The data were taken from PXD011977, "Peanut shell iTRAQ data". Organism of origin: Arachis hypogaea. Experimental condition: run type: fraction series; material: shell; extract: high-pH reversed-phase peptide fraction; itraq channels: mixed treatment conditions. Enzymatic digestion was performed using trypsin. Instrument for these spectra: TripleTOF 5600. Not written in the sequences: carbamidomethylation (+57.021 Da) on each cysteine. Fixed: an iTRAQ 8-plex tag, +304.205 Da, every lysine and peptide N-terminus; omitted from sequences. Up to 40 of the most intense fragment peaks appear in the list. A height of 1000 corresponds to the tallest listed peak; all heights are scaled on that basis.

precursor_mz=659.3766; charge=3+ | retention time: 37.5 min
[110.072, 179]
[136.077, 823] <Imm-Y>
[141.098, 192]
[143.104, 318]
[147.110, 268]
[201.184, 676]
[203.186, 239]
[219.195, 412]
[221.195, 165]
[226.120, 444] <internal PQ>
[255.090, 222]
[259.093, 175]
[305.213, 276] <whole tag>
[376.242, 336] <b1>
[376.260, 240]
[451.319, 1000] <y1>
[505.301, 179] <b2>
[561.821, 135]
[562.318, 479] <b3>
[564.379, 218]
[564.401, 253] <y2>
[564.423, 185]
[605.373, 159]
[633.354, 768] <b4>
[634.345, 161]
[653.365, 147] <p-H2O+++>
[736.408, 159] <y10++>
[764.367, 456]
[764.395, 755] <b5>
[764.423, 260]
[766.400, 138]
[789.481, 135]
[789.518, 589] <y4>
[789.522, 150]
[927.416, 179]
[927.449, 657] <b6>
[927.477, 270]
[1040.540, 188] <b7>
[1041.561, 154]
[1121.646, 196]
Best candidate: AEGAMYLFPQIK (confidence 99%)
Modifications: only the fixed ones | Formula: C78[13C]14H146N20[15N]2O23S | Calculated monoisotopic mass: 1975.1062 Da | Precursor error: +0.9 ppm | Bonds covered: 10 of 11 | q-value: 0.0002 | Neutral mass: 1975.108 Da